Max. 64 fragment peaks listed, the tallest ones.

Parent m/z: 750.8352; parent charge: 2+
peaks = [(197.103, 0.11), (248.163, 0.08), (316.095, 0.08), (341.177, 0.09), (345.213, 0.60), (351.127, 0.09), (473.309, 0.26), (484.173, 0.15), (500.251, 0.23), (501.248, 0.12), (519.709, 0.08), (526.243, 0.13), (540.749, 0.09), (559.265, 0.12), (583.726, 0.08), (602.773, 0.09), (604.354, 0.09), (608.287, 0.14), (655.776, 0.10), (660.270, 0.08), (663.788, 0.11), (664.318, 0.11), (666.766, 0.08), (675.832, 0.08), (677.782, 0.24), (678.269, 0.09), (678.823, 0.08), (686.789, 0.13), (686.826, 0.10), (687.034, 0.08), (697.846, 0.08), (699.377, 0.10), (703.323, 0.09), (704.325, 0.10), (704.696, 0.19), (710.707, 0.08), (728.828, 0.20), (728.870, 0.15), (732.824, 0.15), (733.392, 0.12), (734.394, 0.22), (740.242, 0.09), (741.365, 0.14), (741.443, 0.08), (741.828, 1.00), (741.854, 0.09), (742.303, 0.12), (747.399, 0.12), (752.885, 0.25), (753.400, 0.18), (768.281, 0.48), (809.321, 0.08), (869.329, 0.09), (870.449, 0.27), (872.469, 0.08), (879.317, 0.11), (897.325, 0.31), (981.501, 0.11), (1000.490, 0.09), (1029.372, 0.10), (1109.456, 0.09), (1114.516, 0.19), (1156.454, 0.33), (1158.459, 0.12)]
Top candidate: (-17.03)-QSSTDEHEMKPTK - 0.99
Modifications: cyclisation to pyroglutamate on the N-terminus
Elemental formula: C61H97N17O25S
Matched intensity: 49%
From protein: Calcium-transporting ATPase (B3G3X4)
Precursor neutral mass: 1499.656 Da
Residues whose order the peaks leave open: Q1-S3
Peak identities: y2 (248.163); y3 (345.213); y4 (473.309); y5 (604.354); y6 (733.392); y7 (870.449); y8++ (500.251); y9 (1114.516); y10++ (608.287); b7 (768.281); b8 (897.325); b10 (1156.454); b12++ (677.782); b5-H2O (484.173); b8-H2O (879.317); a8 (869.329); precursor-H2O++ (741.828); int. HEMK (526.243)

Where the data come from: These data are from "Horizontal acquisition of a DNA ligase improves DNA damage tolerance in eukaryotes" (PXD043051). Sample from Adineta vaga. Bdelloid rotifer Adineta vaga was exposed to X-ray radiation and its soluble proteome was compared with non-irradiated animals at several times after irradiation. The aim was to find proteins induced by ionizing radiation, such as a horizontally acquired DNA ligase. The sample: material: whole animal soluble protein extract. For digestion, trypsin was used. Instrument of acquisition: timsTOF Pro.